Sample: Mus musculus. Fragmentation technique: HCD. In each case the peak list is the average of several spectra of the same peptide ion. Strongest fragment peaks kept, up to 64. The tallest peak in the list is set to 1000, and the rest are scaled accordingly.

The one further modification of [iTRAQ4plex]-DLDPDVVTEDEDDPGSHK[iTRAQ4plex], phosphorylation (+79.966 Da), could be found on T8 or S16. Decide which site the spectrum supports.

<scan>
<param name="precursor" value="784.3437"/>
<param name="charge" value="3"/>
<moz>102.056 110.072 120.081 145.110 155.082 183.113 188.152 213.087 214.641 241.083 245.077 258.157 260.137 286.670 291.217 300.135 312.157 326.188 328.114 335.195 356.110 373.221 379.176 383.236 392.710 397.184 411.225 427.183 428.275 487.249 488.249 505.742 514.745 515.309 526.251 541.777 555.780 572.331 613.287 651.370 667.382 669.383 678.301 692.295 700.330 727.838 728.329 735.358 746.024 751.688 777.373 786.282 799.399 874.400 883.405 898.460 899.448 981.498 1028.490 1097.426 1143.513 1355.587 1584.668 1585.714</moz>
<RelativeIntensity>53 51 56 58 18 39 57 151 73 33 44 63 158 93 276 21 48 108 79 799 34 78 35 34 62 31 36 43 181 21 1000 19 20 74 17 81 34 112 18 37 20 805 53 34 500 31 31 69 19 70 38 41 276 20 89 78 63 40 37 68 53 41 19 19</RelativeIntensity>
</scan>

The modification sits at T8, so the peptide is [iTRAQ4plex]-DLDPDVVT[Phospho]EDEDDPGSHK[iTRAQ4plex]. Ion(s) y(5)^2 at 335.195, y(4) at 572.331 and y(5) at 669.383: match for T8, no match for S16.

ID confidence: very high, 99%
Marked peaks:
- 102.056: imm. E
- 110.072: imm. H
- 145.110: tag ion
- 155.082: internal PG
- 213.087: internal DP
- 214.641: y(2)^2
- 245.077: internal ED
- 258.157: y(3)^2
- 260.137: b(1)
- 286.670: y(4)^2
- 291.217: y(1)
- 312.157: internal PDV
- 326.188: y(5)-18^2
- 328.114: internal DPD
- 335.195: y(5)^2
- 373.221: b(2)
- 379.176: internal PGSH
- 392.710: y(6)^2
- 411.225: internal PDVV
- 427.183: internal DPDV
- 428.275: y(2)
- 488.249: b(3)
- 505.742: y(8)-18^2
- 514.745: y(8)^2
- 515.309: y(3)
- 572.331: y(4)
- 651.370: y(5)-18
- 669.383: y(5)
- 678.301: y(11)-98^2
- 700.330: b(5)
- 727.838: y(12)-98^2
- 728.329: y(12)-98^2 iso1
- 751.688: precursor-98^3
- 777.373: y(13)-98^2
- 799.399: b(6)
- 883.405: y(15)-98^2
- 898.460: b(7)
- 899.448: y(7)
- 981.498: b(8)-98
- 1028.490: y(8)
- 1143.513: y(9)
- 1355.587: y(11)-98
- 1584.668: b(13)-98